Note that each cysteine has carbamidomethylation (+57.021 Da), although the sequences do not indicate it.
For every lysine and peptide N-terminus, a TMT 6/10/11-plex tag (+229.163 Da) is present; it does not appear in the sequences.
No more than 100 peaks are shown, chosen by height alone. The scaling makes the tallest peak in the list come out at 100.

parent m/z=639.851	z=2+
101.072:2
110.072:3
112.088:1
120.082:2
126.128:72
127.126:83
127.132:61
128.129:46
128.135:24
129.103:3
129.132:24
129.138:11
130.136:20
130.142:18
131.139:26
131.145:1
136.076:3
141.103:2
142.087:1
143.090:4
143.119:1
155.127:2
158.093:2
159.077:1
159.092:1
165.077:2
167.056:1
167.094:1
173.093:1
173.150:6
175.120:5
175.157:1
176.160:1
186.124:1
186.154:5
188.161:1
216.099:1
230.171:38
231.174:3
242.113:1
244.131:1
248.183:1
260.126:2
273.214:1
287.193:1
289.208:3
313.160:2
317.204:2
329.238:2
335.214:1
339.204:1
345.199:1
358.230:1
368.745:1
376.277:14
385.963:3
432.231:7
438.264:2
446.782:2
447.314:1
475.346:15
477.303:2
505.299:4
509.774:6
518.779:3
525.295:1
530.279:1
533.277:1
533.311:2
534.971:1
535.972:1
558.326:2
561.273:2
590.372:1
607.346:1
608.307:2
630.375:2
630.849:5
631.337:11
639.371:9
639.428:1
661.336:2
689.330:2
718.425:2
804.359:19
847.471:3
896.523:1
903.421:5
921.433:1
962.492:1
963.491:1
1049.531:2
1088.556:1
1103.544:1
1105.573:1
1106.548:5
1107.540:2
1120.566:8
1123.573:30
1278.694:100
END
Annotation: 101.072 immonium Q | 126.128 reporter | 127.126 reporter | 127.132 reporter | 128.129 reporter | 128.135 reporter | 129.132 reporter | 129.138 reporter | 130.136 reporter | 130.142 reporter | 131.139 reporter | 131.145 reporter | 230.171 intact tag | 231.174 intact tag 13C | 289.208 a1 | 317.204 b1 | 376.277 y1 | 432.231 b2 | 475.346 y2 | 533.277 a3 | 561.273 b3 | 590.372 y3 | 630.849 prec-18^2+ | 631.337 prec-17^2+ | 661.336 a4 | 689.330 b4 | 718.425 y4 | 804.359 b5 | 847.471 y5 | 903.421 b6 | 962.492 y6 | 963.491 y6 13C | 1278.694 prec
Assignment: SDQ[+0.9840]QDVK
P(correct): 98%
Could also be: n/a
Mods: deamidation on Q3
Matched intensity: 79%
Bond coverage: 6 of 6
Residues the ladder does not order: none

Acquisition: Sampled organism(s): Cupriavidus necator H16. Protease used: trypsin. The experiment used Q Exactive as its mass spectrometer. Multiply charged fragments may be listed at their singly charged m/z, since the data were charge-deconvoluted.